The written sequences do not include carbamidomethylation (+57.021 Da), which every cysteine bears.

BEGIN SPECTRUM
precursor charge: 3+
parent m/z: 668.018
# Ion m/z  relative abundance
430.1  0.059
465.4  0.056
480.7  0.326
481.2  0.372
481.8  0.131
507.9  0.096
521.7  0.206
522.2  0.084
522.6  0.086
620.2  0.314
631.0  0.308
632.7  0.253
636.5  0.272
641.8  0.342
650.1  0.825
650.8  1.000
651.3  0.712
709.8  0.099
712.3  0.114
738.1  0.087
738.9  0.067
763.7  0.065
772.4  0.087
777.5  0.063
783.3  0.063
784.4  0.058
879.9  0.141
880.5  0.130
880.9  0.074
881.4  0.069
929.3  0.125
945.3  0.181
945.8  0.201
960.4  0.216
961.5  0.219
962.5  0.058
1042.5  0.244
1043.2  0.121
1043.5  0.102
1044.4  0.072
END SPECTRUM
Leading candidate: M[Oxidation]KFYIDDLPVLFPYPK
Conf.: 0.90
Bonds covered: 4 of 15
Source protein: General transcription and DNA repair factor IIH helicase subunit XPD/RAD3 (RAD3, P06839)
Location: 1-16
Protein's organism: Saccharomyces cerevisiae
Measured neutral mass: 2001.032 Da
Order not fixed by the main ion series: M1-D7, P9-V10, L11-Y14, P15-K16
Peak annotations: y8 (960.4); y8 2+ (481.2); b7 (929.3); b7 2+ (465.4); b8 (1042.5); b8 2+ (521.7); b10 2+ (620.2); b14 2+ (879.9)

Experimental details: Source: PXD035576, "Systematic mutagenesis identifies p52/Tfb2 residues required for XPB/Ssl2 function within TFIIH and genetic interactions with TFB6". The sample was obtained from Saccharomyces cerevisiae. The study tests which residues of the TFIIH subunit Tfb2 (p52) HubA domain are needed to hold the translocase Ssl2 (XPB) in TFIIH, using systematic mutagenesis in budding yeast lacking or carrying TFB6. The sample: material: Rad3-protein A immunoprecipitate (TFIIH) from whole-cell extract; medium: CSM minus leucine; extract: IgG pull-down, TEV elution, trypsin digest. Protease for the digest: trypsin. For these measurements the instrument was Orbitrap Eclipse. Expect fragment mass errors of up to 0.5 m/z.